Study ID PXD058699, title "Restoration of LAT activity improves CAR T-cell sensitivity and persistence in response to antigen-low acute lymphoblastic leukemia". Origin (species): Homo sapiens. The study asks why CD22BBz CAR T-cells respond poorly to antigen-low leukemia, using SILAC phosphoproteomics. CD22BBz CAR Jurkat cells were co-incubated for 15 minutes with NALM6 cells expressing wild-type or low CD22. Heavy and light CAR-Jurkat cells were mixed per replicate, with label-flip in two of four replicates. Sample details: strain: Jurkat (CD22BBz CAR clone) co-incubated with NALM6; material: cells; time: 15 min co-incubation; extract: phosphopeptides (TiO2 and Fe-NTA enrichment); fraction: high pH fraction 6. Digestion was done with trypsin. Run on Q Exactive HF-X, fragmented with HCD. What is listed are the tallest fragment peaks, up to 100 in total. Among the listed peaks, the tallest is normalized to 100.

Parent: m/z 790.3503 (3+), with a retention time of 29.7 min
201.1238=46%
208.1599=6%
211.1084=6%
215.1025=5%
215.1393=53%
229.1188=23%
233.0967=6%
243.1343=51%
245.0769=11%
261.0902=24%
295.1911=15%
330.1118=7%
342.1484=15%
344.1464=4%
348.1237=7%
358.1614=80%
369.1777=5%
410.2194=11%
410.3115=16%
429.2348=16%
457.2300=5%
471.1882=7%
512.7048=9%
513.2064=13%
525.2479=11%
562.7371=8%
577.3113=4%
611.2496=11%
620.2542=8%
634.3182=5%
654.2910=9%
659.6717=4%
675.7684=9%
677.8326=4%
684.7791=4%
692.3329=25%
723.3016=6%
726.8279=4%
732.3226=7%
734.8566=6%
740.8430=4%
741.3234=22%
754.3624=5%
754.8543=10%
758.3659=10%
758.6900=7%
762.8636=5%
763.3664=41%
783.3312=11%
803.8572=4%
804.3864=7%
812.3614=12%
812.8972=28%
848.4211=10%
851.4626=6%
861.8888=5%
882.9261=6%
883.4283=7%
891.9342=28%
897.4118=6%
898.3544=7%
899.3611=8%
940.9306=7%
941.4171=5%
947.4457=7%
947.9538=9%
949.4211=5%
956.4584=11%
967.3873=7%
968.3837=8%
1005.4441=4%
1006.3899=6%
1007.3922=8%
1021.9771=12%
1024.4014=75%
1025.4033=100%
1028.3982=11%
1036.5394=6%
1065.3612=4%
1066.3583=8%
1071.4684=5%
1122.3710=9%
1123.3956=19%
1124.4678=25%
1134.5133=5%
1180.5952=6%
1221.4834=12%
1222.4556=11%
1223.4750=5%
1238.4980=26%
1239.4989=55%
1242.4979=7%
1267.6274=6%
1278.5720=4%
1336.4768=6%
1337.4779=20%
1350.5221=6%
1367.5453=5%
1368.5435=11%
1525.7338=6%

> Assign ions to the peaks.
201.1238: a(2), 763.3664: y(15)-H3PO4++, 891.9342: y(18)-H3PO4++, 812.8972: y(16)-H3PO4++, 229.1188: b(2), 410.3115: y(3), 342.1484: b(3)-H2O, 1021.9771: y(20)-H3PO4++, 812.3614: y(15)++, 956.4584: y(19)-H3PO4++, 848.4211: y(17)-H3PO4++, 940.9306: y(18)++, 330.1118: int(MES-H2O), 348.1237: int(MES), 471.1882: b(4)-H2O, 1525.7338: y(15)-H3PO4, 211.1084: b(2)-H2O, 1267.6274: y(12)-H3PO4, 1180.5952: y(11)-H3PO4, 851.4626: y(7)-H3PO4, 897.4118: y(17)++, 734.8566: y(14)-H3PO4++, 1036.5394: y(9)-H3PO4, 1134.5133: y(9), 861.8888: y(16)++, 634.3182: y(12)-H3PO4++, 949.4211: y(7), 1278.5720: y(11), 577.3113: y(4), 1005.4441: y(19)++, 726.8279: y(13)++, 677.8326: y(13)-H3PO4++

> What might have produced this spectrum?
{"EVMESAVGNSSGSGQNEES[Phospho]PR[Label:13C(6)]K[Label:2H(4)]": "confident, 99%"}